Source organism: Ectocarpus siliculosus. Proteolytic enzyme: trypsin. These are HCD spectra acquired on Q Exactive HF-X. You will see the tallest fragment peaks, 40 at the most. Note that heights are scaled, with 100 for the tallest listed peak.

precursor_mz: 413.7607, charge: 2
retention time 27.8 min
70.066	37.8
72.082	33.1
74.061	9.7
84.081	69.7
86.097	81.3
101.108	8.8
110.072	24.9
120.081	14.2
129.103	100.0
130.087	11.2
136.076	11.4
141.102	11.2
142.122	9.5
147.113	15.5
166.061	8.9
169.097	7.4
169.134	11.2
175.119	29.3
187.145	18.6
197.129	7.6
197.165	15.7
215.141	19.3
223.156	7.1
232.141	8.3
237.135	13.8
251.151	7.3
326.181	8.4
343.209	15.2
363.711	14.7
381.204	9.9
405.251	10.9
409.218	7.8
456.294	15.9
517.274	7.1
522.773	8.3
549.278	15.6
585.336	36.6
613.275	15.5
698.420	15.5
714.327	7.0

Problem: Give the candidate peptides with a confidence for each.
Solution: KIEIPAR (confidence 99%)

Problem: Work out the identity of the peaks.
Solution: imm. L/I at 86.097; imm. K-NH3 at 84.081; imm. P at 70.066; y5 at 585.336; y1 at 175.119; y4 at 456.294; y6 at 698.420; y3 at 343.209; prec-NH3++ at 405.251; a1 at 101.108; y3-NH3 at 326.181

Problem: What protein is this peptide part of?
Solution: peptidylprolyl isomerase (Esi_0076_0106, D8LST8), residues 405 to 411.

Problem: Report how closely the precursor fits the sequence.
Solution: Compared with the calculated m/z (413.7609), the error amounts to -0.5 ppm.

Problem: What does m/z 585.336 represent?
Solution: m/z 585.336: y5, the last 5 residues (EIPAR), charge 1+.

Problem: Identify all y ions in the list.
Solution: y1, y3, y4, y5 and y6.